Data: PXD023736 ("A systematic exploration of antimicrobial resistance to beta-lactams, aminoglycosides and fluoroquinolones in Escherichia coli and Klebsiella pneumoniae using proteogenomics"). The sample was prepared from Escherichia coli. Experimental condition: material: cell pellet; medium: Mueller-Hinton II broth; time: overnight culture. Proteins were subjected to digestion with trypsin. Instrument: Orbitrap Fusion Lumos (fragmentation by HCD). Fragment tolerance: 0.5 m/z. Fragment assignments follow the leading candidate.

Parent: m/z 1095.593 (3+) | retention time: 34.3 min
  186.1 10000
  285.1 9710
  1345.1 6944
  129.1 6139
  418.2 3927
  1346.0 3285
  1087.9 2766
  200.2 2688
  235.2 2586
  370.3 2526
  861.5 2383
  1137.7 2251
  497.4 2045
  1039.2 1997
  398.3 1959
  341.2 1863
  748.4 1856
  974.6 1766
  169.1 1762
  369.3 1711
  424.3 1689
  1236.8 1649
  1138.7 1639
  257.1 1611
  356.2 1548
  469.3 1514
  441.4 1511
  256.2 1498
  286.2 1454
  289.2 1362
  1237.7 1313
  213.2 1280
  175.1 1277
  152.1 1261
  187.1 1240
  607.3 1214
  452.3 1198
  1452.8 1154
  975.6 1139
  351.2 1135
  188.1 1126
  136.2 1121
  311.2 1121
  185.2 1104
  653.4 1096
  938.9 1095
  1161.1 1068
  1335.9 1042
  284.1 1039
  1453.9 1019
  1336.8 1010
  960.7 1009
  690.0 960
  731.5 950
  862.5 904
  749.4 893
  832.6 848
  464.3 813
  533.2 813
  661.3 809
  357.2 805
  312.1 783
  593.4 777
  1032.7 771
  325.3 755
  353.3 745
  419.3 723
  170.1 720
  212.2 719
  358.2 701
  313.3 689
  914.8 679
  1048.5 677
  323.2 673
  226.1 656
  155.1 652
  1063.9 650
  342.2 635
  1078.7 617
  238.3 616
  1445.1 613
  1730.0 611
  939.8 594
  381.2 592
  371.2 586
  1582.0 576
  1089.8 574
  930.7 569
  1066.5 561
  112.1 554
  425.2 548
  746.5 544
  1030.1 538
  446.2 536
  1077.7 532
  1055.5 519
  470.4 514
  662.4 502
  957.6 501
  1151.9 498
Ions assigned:
m/z 136.2: immonium Y
m/z 169.1: b(2)-NH3+
m/z 175.1: y(1)+
m/z 186.1: b(2)+
m/z 235.2: b(5)++
m/z 285.1: b(3)+
m/z 289.2: y(3)+
m/z 370.3: a(4)+
m/z 381.2: b(4)-NH3+
m/z 398.3: b(4)+
m/z 418.2: y(4)+
m/z 419.3: y(4)+ isotope
m/z 441.4: a(5)+
m/z 452.3: b(5)-NH3+
m/z 469.3: b(5)+
m/z 470.4: b(5)+ isotope
m/z 533.2: y(5)+
m/z 653.4: y(17)+++
m/z 661.3: y(6)+
m/z 731.5: y(19)+++ or y(7)-NH3+
m/z 748.4: y(7)+
m/z 749.4: y(7)+ isotope
m/z 861.5: y(8)+
m/z 862.5: y(8)+ isotope
m/z 960.7: b(18)++
m/z 974.6: y(9)+
m/z 975.6: y(9)+ isotope
m/z 1039.2: y(18)-H2O++
m/z 1089.8: precursor-H2O+++
m/z 1137.7: y(10)+
m/z 1138.7: y(10)+ isotope
m/z 1236.8: y(11)+
m/z 1237.7: y(11)+ isotope
m/z 1335.9: y(24)-H2O++
m/z 1345.1: y(24)++
m/z 1452.8: y(13)+
m/z 1453.9: y(13)+ isotope
m/z 1582.0: y(14)+
Leading candidate: GQVLAKPGTIKPHTKFESEVYILSKDEGGR
Certainty: near certain, 99%
Share of listed intensity explained: 53%; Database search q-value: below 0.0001; Source protein: Elongation factor Tu (tufA, P0A6N3); Position in protein: 290-319; Species: Escherichia coli; Precursor neutral mass: 3283.757 Da; Residues whose order the peaks leave open: G1-Q2, P7-H13, T14-F16